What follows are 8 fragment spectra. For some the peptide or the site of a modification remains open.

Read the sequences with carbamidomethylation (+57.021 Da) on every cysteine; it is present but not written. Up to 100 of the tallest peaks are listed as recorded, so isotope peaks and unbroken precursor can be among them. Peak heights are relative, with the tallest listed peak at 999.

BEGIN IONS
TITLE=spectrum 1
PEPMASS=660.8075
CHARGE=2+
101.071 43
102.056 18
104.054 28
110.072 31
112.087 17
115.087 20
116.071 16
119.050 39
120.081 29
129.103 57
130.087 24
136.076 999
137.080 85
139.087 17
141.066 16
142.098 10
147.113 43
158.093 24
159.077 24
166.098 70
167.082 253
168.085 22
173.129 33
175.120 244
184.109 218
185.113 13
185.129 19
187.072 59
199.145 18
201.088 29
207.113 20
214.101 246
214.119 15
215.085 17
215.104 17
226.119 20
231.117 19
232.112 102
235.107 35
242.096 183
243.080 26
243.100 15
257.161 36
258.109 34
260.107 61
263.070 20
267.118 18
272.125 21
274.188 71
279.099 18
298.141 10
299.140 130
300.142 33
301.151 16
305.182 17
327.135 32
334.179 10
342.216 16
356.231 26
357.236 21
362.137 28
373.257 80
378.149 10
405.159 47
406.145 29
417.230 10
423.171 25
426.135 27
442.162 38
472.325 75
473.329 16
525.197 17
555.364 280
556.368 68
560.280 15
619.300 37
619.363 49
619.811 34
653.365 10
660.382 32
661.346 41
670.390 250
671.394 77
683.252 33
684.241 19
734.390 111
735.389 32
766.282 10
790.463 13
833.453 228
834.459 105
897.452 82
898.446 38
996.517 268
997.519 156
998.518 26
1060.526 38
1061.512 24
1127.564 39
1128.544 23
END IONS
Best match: QMYYDM[+15.9949]VVVR isolated at M+1
How sure: 99%
PTMs: oxidation on M6; Molecular formula: C58H90N14O17S2; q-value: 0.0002; Source protein: Pyruvate dehydrogenase E1 component subunit alpha (ace-2, Q7RYJ2); Species: Neurospora crassa
Annotation: imm. Y 136.076; y5-CH4SO 555.364; y8-CH4SO 996.517; y6-CH4SO 670.390; y1 175.120; y7-CH4SO 833.453; b2-H2O 242.096; y8-CH4SO M+1 997.519; YY-CO internal 299.140; y6 734.390; y7-CH4SO M+1 834.459; a2 232.112; imm. Y M+1 137.080; y7 897.452; y3 373.257; y6-CH4SO M+1 671.394; y4 472.325; y2 274.188; y5-CH4SO M+1 556.368; b2 260.107; y5 619.363; b3-H2O 405.159; a1 101.071; y9-CH4SO 1127.564; y8 1060.526; YYD internal 442.162; y2-NH3 257.161; YY-CO internal M+1 300.142; b5-H2O 683.252; y6 M+1 735.389; YY internal 327.135; b3-NH3 406.145; DM[+15.9949]V internal 362.137; imm. M 104.054; YDM[+15.9949] internal 426.135; b2-NH3 243.080; y8-CH4SO M+2 998.518; y3-NH3 356.231; b3 423.171; y1-NH3 158.093; DM[+15.9949] internal 263.070; b5-NH3 684.241; VV internal 199.145; YD internal 279.099; imm. R-NH3 112.087; y4 M+1 473.329; b2-H2O M+1 243.100

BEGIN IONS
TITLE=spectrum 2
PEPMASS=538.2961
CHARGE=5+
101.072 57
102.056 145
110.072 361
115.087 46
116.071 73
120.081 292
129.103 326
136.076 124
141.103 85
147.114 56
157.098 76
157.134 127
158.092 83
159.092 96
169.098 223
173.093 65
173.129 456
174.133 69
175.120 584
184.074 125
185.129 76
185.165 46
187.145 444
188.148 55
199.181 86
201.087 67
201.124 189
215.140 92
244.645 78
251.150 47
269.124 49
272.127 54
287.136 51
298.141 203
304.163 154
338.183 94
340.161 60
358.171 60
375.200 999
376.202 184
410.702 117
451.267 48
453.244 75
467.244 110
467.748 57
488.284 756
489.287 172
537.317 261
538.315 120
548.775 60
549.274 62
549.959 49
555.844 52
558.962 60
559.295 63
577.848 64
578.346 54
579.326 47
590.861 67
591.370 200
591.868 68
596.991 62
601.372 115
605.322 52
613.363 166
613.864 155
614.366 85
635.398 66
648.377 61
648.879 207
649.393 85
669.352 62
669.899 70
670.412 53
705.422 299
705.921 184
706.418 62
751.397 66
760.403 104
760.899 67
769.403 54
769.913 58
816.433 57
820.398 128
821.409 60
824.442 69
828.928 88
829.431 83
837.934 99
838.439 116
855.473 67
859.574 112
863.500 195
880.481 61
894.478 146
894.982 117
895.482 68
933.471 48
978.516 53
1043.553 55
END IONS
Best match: GVGPEKDHIYLQLSHLPAEILAER isolated at M+2
How sure: 99%
PTMs: none; Molecular formula: C121H193N33O36; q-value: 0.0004; Source protein: Succinate dehydrogenase [ubiquinone] flavoprotein subunit, mitochondrial (tca-12, A7UWT5); Species: Neurospora crassa
Annotation: y3 375.200; y4 488.284; y1 175.120; LS-CO internal 173.129; imm. H 110.072; a2 129.103; PA internal 169.098; PAE internal 298.141; LS internal 201.124; y3 M+1 376.202; y4 M+1 489.287; y2 304.163; b16^2+ 894.478; imm. E 102.056; b8 820.398; LA-CO internal 157.134; imm. Y 136.076; b8^2+ 410.702; b16^2+ M+1 894.982; b15^2+ M+1 838.439; y5 601.372; b9^2+ 467.244; b14-H2O^2+ 760.403; b15^2+ 837.934; LSH internal 338.183; b15-H2O^2+ 828.928; PA-CO internal 141.103; b15-H2O^2+ M+1 829.431; y1-NH3 158.092; y4^2+ 244.645; b2 157.098; LA internal 185.129; LS-CO internal M+1 174.133; b16^2+ M+2 895.482; b14-H2O^2+ M+1 760.899; AE internal 201.087; AE-CO internal 173.093; b15^3+ M+1 559.295; b10^2+ M+1 549.274; b12^2+ 669.352; y8-H2O 880.481; b10^2+ 548.775; y3-NH3 358.171; b15^3+ 558.962; b9^2+ M+1 467.748; imm. Q 101.072; b14^2+ 769.403; b18^2+ 978.516; b11^2+ 605.322; y2-NH3 287.136; LSHL internal 451.267; b9 933.471; HI internal 251.150

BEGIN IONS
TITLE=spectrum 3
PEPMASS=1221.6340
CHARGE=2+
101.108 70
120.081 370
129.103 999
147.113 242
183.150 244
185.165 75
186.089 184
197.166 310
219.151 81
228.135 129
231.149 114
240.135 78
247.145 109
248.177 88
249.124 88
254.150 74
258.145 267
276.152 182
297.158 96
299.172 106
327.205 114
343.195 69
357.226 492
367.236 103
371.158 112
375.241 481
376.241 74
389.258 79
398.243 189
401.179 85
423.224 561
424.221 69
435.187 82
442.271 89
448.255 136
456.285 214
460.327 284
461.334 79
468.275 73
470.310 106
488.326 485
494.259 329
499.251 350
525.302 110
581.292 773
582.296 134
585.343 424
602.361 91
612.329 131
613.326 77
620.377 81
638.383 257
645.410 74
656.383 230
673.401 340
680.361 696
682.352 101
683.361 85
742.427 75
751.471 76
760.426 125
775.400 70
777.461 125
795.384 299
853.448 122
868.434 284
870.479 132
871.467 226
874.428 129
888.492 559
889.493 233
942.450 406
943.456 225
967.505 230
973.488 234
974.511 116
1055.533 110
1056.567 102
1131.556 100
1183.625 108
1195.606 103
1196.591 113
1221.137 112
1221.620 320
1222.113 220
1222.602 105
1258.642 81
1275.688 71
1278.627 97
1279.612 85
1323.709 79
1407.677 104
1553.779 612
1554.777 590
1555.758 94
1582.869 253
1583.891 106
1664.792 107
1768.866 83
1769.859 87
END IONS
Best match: KFVINASQPASDKIFDVSAFEK isolated at M+1
How sure: 99%
PTMs: none; Molecular formula: C112H173N27O34; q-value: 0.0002; Source protein: 60S ribosomal protein L22 (NCU06661, Q1K6Z3); Species: Neurospora crassa
Annotation: y1-H2O 129.103; y5 581.292; y6 680.361; y14 1553.779; y14 M+1 1554.777; y3 423.224; b8 888.492; b3-H2O 357.226; b4 488.326; b3 375.241; b5-NH3 585.343; y8 942.450; imm. F 120.081; PASDK internal 499.251; b6 673.401; y4 494.259; y7 795.384; a4 460.327; y2-H2O 258.145; y1 147.113; b8 M+1 889.493; b6-NH3 656.383; b8-NH3 871.467; y8 M+1 943.456; y2 276.152; y5 M+1 582.296; b8-H2O 870.479; PASDKI internal 612.329; IN internal 228.135; b7 760.426; b18^2+ 974.511; PASD internal 371.158; parent^2+ 1221.137; y9 1055.533; FV internal 247.145; y10 1183.625; y15-NH3 1664.792; b4-H2O 470.310; INA internal 299.172; b10 1056.567; b5 602.361; a2 248.177; y16 M+1 1769.859; NASQ internal 401.179; y16 1768.866; SAFE internal 435.187; b12 1258.642; a4 M+1 461.334; b7-H2O 742.427; b3 M+1 376.241; a6 645.410; a1 101.108

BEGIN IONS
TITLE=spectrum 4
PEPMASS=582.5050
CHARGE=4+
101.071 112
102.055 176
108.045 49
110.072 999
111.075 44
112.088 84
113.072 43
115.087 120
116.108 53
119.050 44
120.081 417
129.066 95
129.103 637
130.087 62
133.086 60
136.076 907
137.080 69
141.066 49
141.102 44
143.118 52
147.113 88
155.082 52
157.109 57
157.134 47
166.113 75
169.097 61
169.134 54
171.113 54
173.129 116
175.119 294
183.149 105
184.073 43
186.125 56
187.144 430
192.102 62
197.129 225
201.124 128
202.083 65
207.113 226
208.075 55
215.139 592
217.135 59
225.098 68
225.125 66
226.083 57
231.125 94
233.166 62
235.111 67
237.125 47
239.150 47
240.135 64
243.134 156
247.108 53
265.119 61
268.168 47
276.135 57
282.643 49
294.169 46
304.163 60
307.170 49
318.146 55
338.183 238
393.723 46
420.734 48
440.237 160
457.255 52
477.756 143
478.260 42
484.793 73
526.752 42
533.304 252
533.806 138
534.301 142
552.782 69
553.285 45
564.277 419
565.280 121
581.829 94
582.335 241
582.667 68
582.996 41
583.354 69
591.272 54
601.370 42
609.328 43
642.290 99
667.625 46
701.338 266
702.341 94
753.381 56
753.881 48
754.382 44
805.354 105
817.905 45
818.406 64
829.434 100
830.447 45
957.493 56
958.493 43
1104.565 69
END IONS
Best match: KVGFRDDS[+79.9663]PSGASHYSDHQR isolated at M+1
How sure: 30%
Annotation: imm. H 110.072; imm. Y 136.076; imm. F 120.081; y1 175.119; y3 440.237; imm. Q 101.071; y6 805.354; y5 642.290; imm. Y M+1 137.080; b7 818.406; VGF internal 304.163; y1-H2O 157.109; b3-NH3 268.168; imm. H M+1 111.075

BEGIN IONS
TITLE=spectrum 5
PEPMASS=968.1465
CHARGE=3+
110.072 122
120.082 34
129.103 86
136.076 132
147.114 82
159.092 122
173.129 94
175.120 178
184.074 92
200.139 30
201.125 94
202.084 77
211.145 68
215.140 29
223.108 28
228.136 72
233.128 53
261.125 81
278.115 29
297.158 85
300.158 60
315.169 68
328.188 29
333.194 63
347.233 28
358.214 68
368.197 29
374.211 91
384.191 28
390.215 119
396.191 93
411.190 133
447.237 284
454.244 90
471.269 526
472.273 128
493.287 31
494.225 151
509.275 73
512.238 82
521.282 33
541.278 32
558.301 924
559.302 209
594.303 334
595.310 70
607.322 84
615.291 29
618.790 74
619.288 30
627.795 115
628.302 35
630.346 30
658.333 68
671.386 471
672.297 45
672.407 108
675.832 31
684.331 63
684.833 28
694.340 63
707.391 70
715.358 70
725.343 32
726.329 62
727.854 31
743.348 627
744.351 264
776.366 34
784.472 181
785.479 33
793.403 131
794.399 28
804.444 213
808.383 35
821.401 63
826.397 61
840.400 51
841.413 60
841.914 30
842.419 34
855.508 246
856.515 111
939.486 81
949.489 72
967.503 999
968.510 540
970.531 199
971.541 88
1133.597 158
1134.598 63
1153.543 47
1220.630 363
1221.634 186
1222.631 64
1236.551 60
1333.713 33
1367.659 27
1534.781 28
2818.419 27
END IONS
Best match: SLYNHGAPPTDTLSNISYDALISPAQR isolated at M+1
How sure: 95%
PTMs: none; Molecular formula: C127H197N35O43; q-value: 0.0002; Source protein: L-lactate dehydrogenase (cytochrome) (NCU08272, Q7S8J5); Species: Neurospora crassa
Annotation: y5 558.301; b7 743.348; y4 471.269; y6 671.386; y11 1220.630; b7 M+1 744.351; y8 855.508; y5 M+1 559.302; y9 970.531; y11 M+1 1221.634; y7 784.472; y1 175.120; y10 1133.597; PPTD internal 411.190; imm. Y 136.076; y4 M+1 472.273; imm. H 110.072; b12^2+ 627.795; y8 M+1 856.515; a2 173.129; b2 201.125; SN-H2O internal 184.074; y3 374.211; y4-NH3 454.244; y9 M+1 971.541; PAQ internal 297.158; PPTDT internal 512.238; SN internal 202.084; b12-H2O^2+ 618.790; NI internal 228.136; a7 715.358; LSN internal 315.169; y11 M+2 1222.631; y10 M+1 1134.598; b13^2+ 684.331; b7-NH3 726.329; b12-H2O 1236.551; b16^2+ 841.413; DAL internal 300.158; b8 840.400; b11 1153.543; b12^2+ M+1 628.302; b16^2+ M+2 842.419; b15-NH3^2+ 776.366; y7 M+1 785.479; y12 1333.713; b7-H2O 725.343; y5-NH3 541.278; b14^2+ 727.854; b13-NH3^2+ 675.832; NI-CO internal 200.139; b12-H2O^2+ M+1 619.288; b16^2+ M+1 841.914; b5 615.291; TL internal 215.140; YN internal 278.115; b13^2+ M+1 684.833; y14 1534.781; SPAQ internal 384.191; b13 1367.659

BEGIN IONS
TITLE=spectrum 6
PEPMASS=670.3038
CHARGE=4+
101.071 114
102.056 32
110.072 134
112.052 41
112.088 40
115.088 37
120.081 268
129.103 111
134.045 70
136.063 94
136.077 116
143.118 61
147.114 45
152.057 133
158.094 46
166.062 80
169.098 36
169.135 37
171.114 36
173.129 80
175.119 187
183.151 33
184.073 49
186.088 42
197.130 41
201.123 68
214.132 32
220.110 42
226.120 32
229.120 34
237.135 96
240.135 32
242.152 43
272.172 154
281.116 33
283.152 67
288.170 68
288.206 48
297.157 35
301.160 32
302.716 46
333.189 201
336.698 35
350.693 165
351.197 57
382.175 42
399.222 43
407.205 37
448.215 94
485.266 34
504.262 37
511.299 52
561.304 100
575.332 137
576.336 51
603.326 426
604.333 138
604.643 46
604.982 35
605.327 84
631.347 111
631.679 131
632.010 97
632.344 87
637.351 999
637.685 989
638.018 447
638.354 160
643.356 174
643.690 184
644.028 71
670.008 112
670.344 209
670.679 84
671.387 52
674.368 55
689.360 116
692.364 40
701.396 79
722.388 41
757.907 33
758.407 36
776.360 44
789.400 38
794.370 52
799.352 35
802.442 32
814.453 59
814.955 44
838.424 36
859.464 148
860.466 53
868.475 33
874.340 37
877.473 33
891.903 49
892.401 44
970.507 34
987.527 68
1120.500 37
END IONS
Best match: SYRPVPPPAQSAAHDTDDYGIS[+79.9663]PR isolated at M+1
How sure: 80%
Annotation: b5 603.326; y1 175.119; b6^2+ 350.693; y2 272.172; b5 M+1 604.333; a5 575.332; imm. H 110.072; imm. Y 136.077; imm. Q 101.071; b6^2+ M+1 351.197; y6-H3PO4 674.368; y5-H3PO4 511.299; a5 M+1 576.336; y17-H3PO4^2+ 891.903; y1-NH3 158.094; y17-H3PO4^2+ M+1 892.401; b7^2+ 399.222; imm. R-NH3 112.088; y7-H3PO4 789.400; y10-H3PO4 1120.500; b4 504.262; b3 407.205; b16^2+ 838.424; PAQ internal 297.157; b8-NH3 877.473

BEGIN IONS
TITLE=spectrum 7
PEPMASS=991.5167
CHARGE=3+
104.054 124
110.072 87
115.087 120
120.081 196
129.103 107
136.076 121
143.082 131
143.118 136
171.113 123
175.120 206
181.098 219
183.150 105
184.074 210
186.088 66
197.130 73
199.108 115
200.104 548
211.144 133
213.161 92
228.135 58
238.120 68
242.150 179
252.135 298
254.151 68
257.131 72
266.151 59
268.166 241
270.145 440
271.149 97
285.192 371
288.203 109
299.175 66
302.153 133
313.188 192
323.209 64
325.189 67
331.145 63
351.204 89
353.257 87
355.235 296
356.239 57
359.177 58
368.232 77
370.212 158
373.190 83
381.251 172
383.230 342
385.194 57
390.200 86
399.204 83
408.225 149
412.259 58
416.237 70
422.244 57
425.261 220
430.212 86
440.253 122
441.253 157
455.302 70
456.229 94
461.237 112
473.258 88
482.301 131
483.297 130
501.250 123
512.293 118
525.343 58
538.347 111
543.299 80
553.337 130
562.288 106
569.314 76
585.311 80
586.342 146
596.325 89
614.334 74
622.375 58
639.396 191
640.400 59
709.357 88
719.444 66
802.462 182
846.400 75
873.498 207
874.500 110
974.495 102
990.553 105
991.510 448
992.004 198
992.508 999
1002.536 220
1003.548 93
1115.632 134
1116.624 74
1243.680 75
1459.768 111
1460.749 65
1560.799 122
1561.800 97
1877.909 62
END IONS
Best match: AAGLMGLPTAIVANMTSEQLEAYTLHLR isolated at M+1
How sure: 98%
PTMs: none; Molecular formula: C130H215N35O40S2; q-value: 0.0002; Source protein: Branchpoint-bridging protein (bbp-1, Q8NIW7); Species: Neurospora crassa
Annotation: b3 200.104; PTA internal 270.145; a4 285.192; LPTA internal 383.230; PTA-H2O internal 252.135; AIVA internal 355.235; GLP internal 268.166; y8 1002.536; y3 425.261; y7 873.498; y1 175.120; b4 313.188; y5 639.396; y6 802.462; AGL internal 242.150; a7 586.342; y9 1115.632; GLM internal 302.153; PTAIV internal 482.301; b2 143.082; PTAIVA internal 553.337; imm. M 104.054; b6 501.250; y13 1560.799; imm. Y 136.076; a2 115.087; y4 538.347; y12 1459.768; y7 M+1 874.500; y2 288.203; y13 M+1 1561.800; PTA internal M+1 271.149; y8 M+1 1003.548; b7-H2O 596.325; a6 473.258; imm. H 110.072; MGLP internal 399.204; AGLM internal 373.190; y10 1243.680; b7 614.334; y5 M+1 640.400; GLMG internal 359.177; y5-NH3 622.375; AIVA internal M+1 356.239

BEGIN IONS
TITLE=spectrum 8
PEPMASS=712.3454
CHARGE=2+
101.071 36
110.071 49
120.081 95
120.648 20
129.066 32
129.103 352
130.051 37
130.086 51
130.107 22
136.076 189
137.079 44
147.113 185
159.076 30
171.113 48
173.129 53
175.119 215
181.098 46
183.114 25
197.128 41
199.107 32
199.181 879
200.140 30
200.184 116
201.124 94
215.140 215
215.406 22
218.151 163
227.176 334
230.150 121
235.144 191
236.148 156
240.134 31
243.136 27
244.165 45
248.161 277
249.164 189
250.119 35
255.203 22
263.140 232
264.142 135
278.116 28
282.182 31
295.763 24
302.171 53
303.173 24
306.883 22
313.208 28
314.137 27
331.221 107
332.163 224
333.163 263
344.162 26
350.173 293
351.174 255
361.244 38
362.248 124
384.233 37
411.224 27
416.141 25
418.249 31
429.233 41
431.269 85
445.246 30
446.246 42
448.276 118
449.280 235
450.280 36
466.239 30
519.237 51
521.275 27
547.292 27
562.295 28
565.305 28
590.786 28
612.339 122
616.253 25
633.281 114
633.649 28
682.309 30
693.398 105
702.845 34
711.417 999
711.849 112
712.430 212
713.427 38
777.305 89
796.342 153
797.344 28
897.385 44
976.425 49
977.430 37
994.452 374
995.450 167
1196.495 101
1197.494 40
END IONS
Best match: LLSDPTYNGEDAK isolated at M+1
How sure: 99%
PTMs: none; Molecular formula: C61H95N15O24; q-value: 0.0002; Source protein: Integral membrane protein (NCU00983, Q7SGD9); Species: Neurospora crassa
Annotation: a2 199.181; y9 994.452; y1-H2O 129.103; b2 227.176; imm. Y 136.076; y1 147.113; y9 M+1 995.450; y2 218.151; y7 796.342; a2 M+1 200.184; y6 633.281; y11 1196.495; y2-NH3 201.124; y5 519.237; y1-NH3 130.086; y9-H2O 976.425; y8 897.385; imm. Y M+1 137.079; b4 429.233; y11 M+1 1197.494; y9-H2O M+1 977.430; parent-H2O^2+ 702.845; y2-H2O 200.140; y7 M+1 797.344; b4-H2O 411.224; NGED internal 416.141; y6-NH3 616.253; y1-H2O M+1 130.107

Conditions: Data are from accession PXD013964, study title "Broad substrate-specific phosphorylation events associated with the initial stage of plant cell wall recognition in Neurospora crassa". The sample analysed here came from Neurospora crassa. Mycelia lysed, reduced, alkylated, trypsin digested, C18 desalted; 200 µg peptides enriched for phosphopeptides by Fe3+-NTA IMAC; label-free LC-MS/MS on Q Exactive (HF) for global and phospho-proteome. Cleavage enzyme: trypsin.